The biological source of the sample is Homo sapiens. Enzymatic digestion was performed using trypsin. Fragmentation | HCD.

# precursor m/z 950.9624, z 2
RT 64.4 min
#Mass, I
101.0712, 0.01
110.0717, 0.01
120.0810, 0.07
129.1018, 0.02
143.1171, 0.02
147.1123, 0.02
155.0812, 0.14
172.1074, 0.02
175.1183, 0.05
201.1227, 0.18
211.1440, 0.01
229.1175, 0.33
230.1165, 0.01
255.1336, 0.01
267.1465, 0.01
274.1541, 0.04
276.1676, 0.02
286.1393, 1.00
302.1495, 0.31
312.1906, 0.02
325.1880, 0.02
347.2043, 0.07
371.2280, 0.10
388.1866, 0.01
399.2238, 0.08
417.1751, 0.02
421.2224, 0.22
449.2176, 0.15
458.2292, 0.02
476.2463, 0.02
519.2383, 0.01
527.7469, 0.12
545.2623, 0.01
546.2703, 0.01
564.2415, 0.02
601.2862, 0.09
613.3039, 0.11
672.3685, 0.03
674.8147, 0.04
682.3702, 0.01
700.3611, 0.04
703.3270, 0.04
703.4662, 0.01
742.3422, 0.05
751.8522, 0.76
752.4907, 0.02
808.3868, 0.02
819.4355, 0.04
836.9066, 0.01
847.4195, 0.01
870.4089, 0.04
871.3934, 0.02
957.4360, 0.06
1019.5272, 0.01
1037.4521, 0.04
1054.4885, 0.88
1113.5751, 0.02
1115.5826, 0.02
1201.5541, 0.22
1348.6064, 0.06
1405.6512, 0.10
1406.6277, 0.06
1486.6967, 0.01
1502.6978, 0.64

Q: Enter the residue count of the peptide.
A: 17 residues in total.

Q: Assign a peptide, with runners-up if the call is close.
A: DLGLPGFFPSQEHEATR [0.99]

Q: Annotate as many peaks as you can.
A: 101.0712 immonium Q, 110.0717 immonium H, 120.0810 immonium F, 155.0812 internal-PG, 175.1183 y(1), 201.1227 a(2), 211.1440 internal-LP, 229.1175 b(2), 276.1676 y(2), 286.1393 b(3), 302.1495 internal-PGF, 325.1880 internal-GLPG, 347.2043 y(3), 371.2280 a(4), 399.2238 b(4), 449.2176 internal-PGFF, 458.2292 y(4)-H2O, 476.2463 y(4), 519.2383 y(9)-NH3++, 527.7469 y(9)++, 546.2703 internal-PGFFP, 601.2862 y(10)++, 613.3039 y(5), 672.3685 a(7), 674.8147 y(11)++, 700.3611 b(7), 703.3270 y(12)++, 742.3422 y(6), 751.8522 y(13)++, 808.3868 y(14)++, 836.9066 y(15)++, 870.4089 y(7), 957.4360 y(8), 1037.4521 y(9)-NH3, 1054.4885 y(9), 1201.5541 y(10), 1405.6512 y(12), 1502.6978 y(13)